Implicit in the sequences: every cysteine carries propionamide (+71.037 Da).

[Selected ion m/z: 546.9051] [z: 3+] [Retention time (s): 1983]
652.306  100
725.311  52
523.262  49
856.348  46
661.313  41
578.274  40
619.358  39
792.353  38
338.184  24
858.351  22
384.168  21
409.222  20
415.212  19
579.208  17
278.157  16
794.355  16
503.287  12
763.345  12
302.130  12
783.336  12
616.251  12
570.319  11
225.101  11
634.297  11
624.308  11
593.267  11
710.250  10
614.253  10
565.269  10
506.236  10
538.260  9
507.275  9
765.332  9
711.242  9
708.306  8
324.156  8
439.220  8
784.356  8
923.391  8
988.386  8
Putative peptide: SHLANEMMM[+15.9949]YHMK
Match probability: 0.95
Other candidates: none in contention
Formula: C68H107N19O20S4 | Precursor error: +6.8 ppm | Explained intensity: 67% | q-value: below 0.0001 | Species: Homo sapiens | Observed mass: 1637.693 Da | Stretches of unproven order: S1-H2, M12-K13
Peak annotations: 278.16 -> y2, 415.21 -> y3, 578.27 -> y4, 725.31 -> y5, 856.35 -> y6, 225.10 -> b2, 338.18 -> b3, 409.22 -> b4, 523.26 -> b5, 652.31 -> b6, 783.34 -> b7, 661.31 -> y5-CH4SO, 792.35 -> y6-CH4SO, 923.39 -> y7-CH4SO, 506.24 -> b5-NH3, 634.30 -> b6-H2O, 765.33 -> b7-H2O, 624.31 -> a6, 579.21 -> internal-MM[+15.9949]YH

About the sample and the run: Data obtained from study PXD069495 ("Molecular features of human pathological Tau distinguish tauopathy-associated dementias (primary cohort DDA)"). Sampled organism(s): Homo sapiens. The sample: material: cerebral cortex; clinical group: chronic traumatic encephalopathy; extract: sarkosyl-insoluble fraction. The enzyme used for digestion was trypsin. Spectra were acquired on timsTOF Pro.